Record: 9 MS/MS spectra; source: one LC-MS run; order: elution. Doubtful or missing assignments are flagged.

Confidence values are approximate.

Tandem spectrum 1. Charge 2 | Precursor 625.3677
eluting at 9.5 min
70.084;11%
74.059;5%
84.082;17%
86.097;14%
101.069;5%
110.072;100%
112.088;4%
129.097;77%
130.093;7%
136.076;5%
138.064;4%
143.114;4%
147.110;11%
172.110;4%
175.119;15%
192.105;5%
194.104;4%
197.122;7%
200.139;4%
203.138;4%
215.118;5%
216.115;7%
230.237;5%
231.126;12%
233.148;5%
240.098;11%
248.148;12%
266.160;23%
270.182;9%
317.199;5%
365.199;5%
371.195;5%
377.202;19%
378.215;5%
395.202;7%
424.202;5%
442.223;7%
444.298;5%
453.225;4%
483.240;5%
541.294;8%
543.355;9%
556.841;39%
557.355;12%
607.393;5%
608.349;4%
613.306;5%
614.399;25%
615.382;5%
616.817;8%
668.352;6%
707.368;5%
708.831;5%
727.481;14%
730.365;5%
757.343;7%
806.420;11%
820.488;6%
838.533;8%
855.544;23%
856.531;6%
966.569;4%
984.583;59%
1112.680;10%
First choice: HKEQLAVVIGR [secure, 99%]
Mods: none
Theoretical neutral mass: 1248.7303 Da
Mass error: -7.5 ppm
Explained intensity: 58%
Protein: MICOS complex subunit MIC60 (408548, A0A7M7LQI1)
Assigned peaks:
84.082,Imm-K-NH3
86.097,Imm-L/I
101.069,Imm-Q
110.072,Imm-H
112.088,Imm-R-NH3
175.119,y1
215.118,y2-NH3
248.148,b2-H2O
266.160,b2
270.182,AVV internal
371.195,EQL internal
377.202,b3-H2O
395.202,b3
442.223,EQLA internal
444.298,y4
543.355,y5
556.841,y10²⁺
614.399,y6
707.368,b6
727.481,y7
838.533,y8-NH3
855.544,y8
966.569,y9-H2O
984.583,y9
1112.680,y10

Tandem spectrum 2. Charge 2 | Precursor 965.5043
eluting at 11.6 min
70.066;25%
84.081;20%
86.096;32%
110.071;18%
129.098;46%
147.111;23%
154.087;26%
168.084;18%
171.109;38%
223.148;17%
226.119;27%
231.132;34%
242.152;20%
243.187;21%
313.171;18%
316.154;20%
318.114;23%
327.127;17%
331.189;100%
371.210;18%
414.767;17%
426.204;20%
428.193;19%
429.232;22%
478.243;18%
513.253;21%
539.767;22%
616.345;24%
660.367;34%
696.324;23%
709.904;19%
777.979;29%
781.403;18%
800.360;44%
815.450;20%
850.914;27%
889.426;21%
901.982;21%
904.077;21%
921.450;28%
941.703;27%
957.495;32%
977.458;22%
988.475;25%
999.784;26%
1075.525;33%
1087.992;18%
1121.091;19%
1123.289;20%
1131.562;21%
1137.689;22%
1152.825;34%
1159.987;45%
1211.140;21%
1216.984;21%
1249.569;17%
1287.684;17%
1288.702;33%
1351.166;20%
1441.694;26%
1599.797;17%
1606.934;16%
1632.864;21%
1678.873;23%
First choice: KTGNEIIVSVEDAKDPSK [probable, 90%]
Mods: none
Theoretical neutral mass: 1929.0055 Da
Mass error: -5.9 ppm
Explained intensity: 28%
Protein: Dihydrolipoyl dehydrogenase (551039, A0A7M7R758)
Assigned peaks:
70.066,Imm-P
84.081,Imm-K-NH3
86.096,Imm-L/I
129.098,y1-H2O
147.111,y1
313.171,y3-H2O
331.189,y3
428.193,y4-H2O
850.914,y16²⁺
889.426,y8
988.475,y9
1075.525,y10
1287.684,y12
1599.797,b15
1678.873,b16-H2O

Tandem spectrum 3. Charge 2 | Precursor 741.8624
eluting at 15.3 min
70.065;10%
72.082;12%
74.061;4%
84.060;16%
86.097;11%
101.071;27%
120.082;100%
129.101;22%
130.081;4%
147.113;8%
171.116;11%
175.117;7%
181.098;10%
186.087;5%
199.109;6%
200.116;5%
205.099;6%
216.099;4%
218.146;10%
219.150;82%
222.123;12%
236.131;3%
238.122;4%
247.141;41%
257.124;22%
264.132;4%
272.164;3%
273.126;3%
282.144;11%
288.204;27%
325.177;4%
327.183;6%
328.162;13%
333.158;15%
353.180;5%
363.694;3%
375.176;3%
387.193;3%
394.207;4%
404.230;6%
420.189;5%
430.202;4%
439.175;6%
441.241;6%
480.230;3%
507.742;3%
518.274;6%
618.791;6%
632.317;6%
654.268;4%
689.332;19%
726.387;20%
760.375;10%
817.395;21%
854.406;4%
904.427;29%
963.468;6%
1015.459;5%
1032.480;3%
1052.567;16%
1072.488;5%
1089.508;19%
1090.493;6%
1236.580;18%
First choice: no peptide assigned

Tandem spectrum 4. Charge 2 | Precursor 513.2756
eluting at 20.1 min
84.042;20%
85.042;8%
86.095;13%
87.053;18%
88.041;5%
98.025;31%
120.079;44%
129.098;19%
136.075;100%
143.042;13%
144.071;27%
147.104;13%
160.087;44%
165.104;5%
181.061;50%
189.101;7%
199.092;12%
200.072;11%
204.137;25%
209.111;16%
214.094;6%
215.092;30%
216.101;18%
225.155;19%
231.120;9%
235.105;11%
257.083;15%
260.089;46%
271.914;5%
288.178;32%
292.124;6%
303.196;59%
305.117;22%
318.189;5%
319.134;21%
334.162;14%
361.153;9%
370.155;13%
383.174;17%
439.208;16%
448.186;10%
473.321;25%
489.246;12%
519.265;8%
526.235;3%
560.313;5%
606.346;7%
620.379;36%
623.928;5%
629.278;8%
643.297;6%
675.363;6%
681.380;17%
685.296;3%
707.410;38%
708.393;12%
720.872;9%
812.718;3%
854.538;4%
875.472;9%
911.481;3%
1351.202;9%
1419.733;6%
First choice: NGFSFGLVGK [secure, 99%]
Mods: none
Theoretical neutral mass: 1024.5342 Da
Mass error: +2.4 ppm
Explained intensity: 26%
Protein: Outer dense fiber protein 3-B (LOC725444, A0A7M7MW81)
Assigned peaks:
86.095,Imm-L/I
87.053,a1
120.079,Imm-F
204.137,y2
303.196,y3
319.134,b3
473.321,y5
620.379,y6
707.410,y7
911.481,y9

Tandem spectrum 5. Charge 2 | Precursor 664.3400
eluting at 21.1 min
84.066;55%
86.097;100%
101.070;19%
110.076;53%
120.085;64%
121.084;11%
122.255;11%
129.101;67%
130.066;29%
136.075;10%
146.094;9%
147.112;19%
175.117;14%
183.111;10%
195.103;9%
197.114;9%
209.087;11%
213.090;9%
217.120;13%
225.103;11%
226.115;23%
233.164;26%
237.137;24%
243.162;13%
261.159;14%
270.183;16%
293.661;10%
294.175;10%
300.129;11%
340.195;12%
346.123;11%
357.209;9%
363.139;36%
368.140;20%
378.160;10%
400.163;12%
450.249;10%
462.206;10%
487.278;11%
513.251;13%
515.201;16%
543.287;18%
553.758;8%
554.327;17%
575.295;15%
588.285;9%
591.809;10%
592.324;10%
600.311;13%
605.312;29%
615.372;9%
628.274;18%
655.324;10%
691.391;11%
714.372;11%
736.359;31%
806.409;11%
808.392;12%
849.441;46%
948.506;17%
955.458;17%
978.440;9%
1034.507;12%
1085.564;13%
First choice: QNHVIMPFWR [secure, 98%]
Mods: none
Theoretical neutral mass: 1326.6655 Da
Mass error: -0.1 ppm
Explained intensity: 32%
Protein: Uncharacterized protein LOC102654965 (102654965, A0A7M7IKL3)
Assigned peaks:
86.097,Imm-L/I
101.070,a1
175.117,y1
363.139,b3-NH3
462.206,b4-NH3
543.287,y8²⁺
575.295,b5-NH3
588.285,y4-NH3
592.324,b5
600.311,y9²⁺
605.312,y4
655.324,p-H2O²⁺
736.359,y5
849.441,y6
948.506,y7
1085.564,y8

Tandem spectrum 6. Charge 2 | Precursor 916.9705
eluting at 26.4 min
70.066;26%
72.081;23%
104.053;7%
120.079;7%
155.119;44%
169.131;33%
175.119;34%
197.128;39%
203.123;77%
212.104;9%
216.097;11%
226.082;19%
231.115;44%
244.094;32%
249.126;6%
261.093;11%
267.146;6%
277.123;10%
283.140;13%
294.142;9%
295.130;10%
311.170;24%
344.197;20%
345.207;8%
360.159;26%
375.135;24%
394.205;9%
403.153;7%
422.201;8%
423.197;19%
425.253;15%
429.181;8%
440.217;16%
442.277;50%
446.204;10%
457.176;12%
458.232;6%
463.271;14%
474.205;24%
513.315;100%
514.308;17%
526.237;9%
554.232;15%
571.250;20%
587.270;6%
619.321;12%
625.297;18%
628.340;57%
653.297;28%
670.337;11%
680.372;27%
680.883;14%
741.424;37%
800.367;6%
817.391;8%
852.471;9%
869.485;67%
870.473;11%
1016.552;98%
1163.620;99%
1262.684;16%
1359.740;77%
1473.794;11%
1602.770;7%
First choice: VMENPVFFQLDAPAVR [secure, 99%]
Mods: none
Theoretical neutral mass: 1831.9291 Da
Mass error: -1.4 ppm
Explained intensity: 85%
Protein: Pyruvate dehydrogenase E1 component subunit beta (LOC412522, A0A7M7RBA3)
Assigned peaks:
70.066,Imm-P
72.081,Imm-V
104.053,Imm-M
120.079,Imm-F
169.131,PV-CO internal
175.119,y1
197.128,PV internal
203.123,a2
212.104,NP internal
216.097,EN-CO internal
226.082,EN-H2O internal
231.115,b2
244.094,EN internal
261.093,ME internal
311.170,NPV internal
344.197,PVF internal
345.207,PVF internal+i
360.159,b3
375.135,MEN internal
423.197,FFQ internal
425.253,y4-NH3
440.217,ENPV internal
442.277,y4
446.204,a4
457.176,b4-NH3
474.205,b4
513.315,y5
554.232,b5-NH3
571.250,b5
619.321,PVFFQ internal
628.340,y6
653.297,b6-NH3
680.372,y12²⁺
680.883,y12²⁺+i
741.424,y7
800.367,b7-NH3
817.391,b7
852.471,y8-NH3
869.485,y8
1016.552,y9
1163.620,y10
1262.684,y11
1359.740,y12
1473.794,y13

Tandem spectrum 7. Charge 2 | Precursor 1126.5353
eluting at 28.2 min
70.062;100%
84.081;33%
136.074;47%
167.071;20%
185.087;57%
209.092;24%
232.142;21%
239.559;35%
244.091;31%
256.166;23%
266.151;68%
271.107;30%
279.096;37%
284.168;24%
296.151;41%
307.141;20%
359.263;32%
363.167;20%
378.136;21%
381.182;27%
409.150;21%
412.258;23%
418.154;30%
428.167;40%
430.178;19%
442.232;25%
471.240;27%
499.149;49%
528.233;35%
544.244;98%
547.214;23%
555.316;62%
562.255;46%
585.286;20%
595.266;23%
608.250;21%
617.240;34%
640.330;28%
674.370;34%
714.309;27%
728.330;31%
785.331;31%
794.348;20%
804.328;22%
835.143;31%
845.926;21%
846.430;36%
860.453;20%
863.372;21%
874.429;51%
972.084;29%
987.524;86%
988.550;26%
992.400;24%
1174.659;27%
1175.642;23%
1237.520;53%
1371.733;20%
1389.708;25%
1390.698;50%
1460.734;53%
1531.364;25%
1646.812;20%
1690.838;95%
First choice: YDPSVTEAESWIEASNNLVK [probable, 90%]
Mods: none
Theoretical neutral mass: 2251.0645 Da
Mass error: -3.7 ppm
Explained intensity: 39%
Protein: Tektin (411725, A0A7M7R7A9)
Assigned peaks:
70.062,Imm-P
84.081,Imm-K-NH3
136.074,Imm-Y
279.096,b2
359.263,y3
544.244,b5-H2O
562.255,b5
585.286,PSVTEA internal
674.370,y6
845.926,y15²⁺
846.430,y15²⁺+i
863.372,b8
874.429,y8
987.524,y9
992.400,b9
1371.733,y12-H2O
1389.708,y12
1460.734,y13
1690.838,y15

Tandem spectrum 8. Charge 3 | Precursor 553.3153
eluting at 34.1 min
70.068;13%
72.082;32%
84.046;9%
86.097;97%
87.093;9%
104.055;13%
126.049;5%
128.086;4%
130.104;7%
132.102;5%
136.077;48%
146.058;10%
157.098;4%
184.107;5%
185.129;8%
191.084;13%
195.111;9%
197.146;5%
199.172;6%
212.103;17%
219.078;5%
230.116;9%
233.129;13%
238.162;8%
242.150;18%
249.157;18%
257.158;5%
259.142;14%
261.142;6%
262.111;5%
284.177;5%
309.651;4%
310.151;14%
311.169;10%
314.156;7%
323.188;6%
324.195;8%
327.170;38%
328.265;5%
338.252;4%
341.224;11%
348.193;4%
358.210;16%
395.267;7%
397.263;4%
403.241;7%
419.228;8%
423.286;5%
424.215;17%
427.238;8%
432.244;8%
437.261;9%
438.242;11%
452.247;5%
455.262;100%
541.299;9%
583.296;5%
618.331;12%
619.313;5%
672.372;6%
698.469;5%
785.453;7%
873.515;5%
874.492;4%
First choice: MSLQLVLAALYPPNK [probable, 90%]
Mods: none
Theoretical neutral mass: 1656.9273 Da
Mass error: -1.9 ppm
Explained intensity: 60%
Assigned peaks:
70.068,Imm-P
72.082,Imm-V
84.046,Imm-Q-NH3
86.097,Imm-L/I
104.055,Imm-M
136.077,Imm-Y
184.107,PN-CO internal
185.129,LA internal
191.084,a2
195.111,PP internal
212.103,PN internal
219.078,b2
242.150,LQ internal
314.156,b3-H2O
341.224,QLV internal
348.193,ALY internal
358.210,y3
419.228,AALY internal
437.261,y8²⁺
438.242,y4-NH3
455.262,y4
618.331,y5
672.372,b6
785.453,b7
873.515,y8

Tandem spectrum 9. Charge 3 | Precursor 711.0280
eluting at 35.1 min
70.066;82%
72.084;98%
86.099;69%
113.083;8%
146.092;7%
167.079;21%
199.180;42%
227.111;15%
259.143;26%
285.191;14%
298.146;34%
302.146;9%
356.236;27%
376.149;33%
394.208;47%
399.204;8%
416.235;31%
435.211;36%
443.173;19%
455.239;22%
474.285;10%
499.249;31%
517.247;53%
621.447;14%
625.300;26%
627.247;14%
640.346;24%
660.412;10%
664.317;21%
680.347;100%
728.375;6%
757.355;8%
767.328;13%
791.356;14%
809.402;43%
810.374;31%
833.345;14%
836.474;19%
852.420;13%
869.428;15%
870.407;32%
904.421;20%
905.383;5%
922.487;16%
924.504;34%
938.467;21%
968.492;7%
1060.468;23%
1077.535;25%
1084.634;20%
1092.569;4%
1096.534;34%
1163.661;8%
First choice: TPPEAMELVAGLLEYTPSGR [probable, 90%]
Mods: none
Theoretical neutral mass: 2130.0667 Da
Mass error: -2.1 ppm
Explained intensity: 43%
Protein: Glycogen synthase kinase-3 beta isoform X2 (LOC408976, A0A7M7MNZ7)
Assigned peaks:
70.066,Imm-P
72.084,Imm-V
86.099,Imm-L/I
259.143,y5²⁺
298.146,PEA internal
302.146,y3-NH3
399.204,y4-NH3
416.235,y4
680.347,y6
791.356,y7-H2O
809.402,y7
869.428,b8
922.487,y8
968.492,b9
1092.569,y10
1096.534,b11
1163.661,y11

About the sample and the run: The sample analysed here came from Apis mellifera. Recorded for this sample: material: sperm; time: adult male, 2-3 weeks after emergence; method: MudPIT, strong cation exchange then C18, Agilent QTOF. The proteins were cleaved with trypsin.